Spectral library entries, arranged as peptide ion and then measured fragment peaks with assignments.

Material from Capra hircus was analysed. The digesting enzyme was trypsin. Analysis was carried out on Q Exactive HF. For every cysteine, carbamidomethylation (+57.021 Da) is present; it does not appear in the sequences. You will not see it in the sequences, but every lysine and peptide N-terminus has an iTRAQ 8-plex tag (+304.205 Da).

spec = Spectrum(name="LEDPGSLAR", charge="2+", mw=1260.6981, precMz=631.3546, data=[(600.346, 999, "y6"), (662.362, 174, "b3"), (175.119, 148, "y1"), (957.500, 85), (418.293, 84, "b1"), (583.321, 76, "y6-NH3"), (201.182, 70), (242.114, 57, "PGS internal"), (547.335, 55, "b2"), (203.184, 53), (582.338, 40, "y6-H2O"), (141.092, 39), (147.109, 33), (229.129, 32, "y2-NH3"), (355.199, 31, "PGSL internal"), (305.208, 30), (205.190, 29), (158.093, 29, "y1-NH3"), (145.101, 29), (327.203, 29), (219.193, 27), (304.226, 26), (390.298, 25, "a1"), (426.234, 24, "PGSLA internal"), (844.420, 23, "y8"), (903.465, 23, "b6"), (885.456, 23, "b6-H2O"), (715.372, 23, "y7"), (163.111, 22), (1119.608, 21), (159.104, 21), (149.117, 21), (540.315, 21), (503.295, 20, "y5"), (337.187, 20), (398.241, 19), (221.194, 19), (112.087, 19, "immonium R-NH3"), (224.103, 19, "PGS-H2O internal"), (139.086, 18)])
Assignment confidence: very high, 99%